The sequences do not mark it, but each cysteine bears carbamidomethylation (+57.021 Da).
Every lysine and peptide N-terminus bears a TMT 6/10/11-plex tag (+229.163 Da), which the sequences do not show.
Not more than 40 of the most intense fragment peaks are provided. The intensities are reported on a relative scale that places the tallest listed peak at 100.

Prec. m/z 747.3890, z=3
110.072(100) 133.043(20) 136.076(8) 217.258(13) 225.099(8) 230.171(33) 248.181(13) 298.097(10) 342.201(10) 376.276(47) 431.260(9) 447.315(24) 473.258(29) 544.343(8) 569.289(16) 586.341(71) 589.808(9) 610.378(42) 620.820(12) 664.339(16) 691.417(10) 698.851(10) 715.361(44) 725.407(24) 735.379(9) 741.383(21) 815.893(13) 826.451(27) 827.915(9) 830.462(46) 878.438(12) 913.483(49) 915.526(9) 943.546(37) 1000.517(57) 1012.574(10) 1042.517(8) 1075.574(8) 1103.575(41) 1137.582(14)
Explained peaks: 376.276: y1+ +K, 447.315: y2+ +A, 610.378: y3+ +Y, 725.407: y4+ +D, 826.451: y5+ +T, 913.483: y6+ +S, 1000.517: y7+ +S, 1137.582: y8+ +H, 569.289: y8++, 827.915: y12++, 473.258: b2+ +NE, 586.341: b3+ +I, 830.462: b5+ +PF, 943.546: b6+ +L, 1103.575: b7+ +C, 620.820: b8++ +H, 664.339: b9++ +S, 815.893: b12++ +STD, 698.851: b10-H2O++, 741.383: precursor-H2O+++, 225.099: int HS, 298.097: int CH, 110.072: immonium H, 133.043: immonium C(cam), 136.076: immonium Y, 230.171: tag ion
Interpretation: NEIPFLCHSSTDYAK, probability 99%
Chemical formula: C94[13C]8H156N22[15N]2O30S
Calculated mass: 2239.1349 Da
Error: +4.6 ppm
Backbone bonds with an ion: 12 of 14
From protein: Family with sequence similarity 169, member A (Fam169a, A0A8I6G2A6)
Observed mass: 2239.145 Da
Order not fixed by the main ion series: N1-E2, P4-F5

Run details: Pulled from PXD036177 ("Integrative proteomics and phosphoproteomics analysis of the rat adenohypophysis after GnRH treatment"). The sample was obtained from Rattus norvegicus. Conditions of this sample: material: adenohypophysis; multiplexed conditions: negative control and GnRH (gonadorelin) treated. Cleaved with trypsin. Run on Q Exactive HF, fragmented with HCD.